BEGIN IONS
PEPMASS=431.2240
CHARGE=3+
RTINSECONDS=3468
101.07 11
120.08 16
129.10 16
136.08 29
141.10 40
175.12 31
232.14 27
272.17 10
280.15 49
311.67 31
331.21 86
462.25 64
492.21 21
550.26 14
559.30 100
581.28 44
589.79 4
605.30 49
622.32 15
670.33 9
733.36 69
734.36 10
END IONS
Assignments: {"Imm-Q": 101.07, "Imm-Y": 136.08, "y(1)": 175.12, "y(2)": 232.14, "y(5)^2+": 280.15, "y(3)": 331.21, "y(4)": 462.25, "y(5)": 559.30, "y(10)-NH3^2+": 581.28, "y(10)^2+": 589.79, "b(5)": 605.30, "y(6)-NH3": 670.33, "b(6)": 733.36}
Match: LYRGDQPMVGR (0.99)
Precursor mass error: -0.1 ppm
Intensity explained: 77%
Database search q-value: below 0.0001
Species: Pseudomonas putida

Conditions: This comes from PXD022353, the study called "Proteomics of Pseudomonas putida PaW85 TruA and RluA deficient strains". The sample comes from Pseudomonas putida KT2440. Recorded for this sample: strain: PaW85 (KT2440 isogenic); material: whole cells; genotype: wild type; medium: M9 glucose + casamino acids; time: mid-log phase. The proteins were cleaved with trypsin. Which instrument? LTQ Orbitrap XL.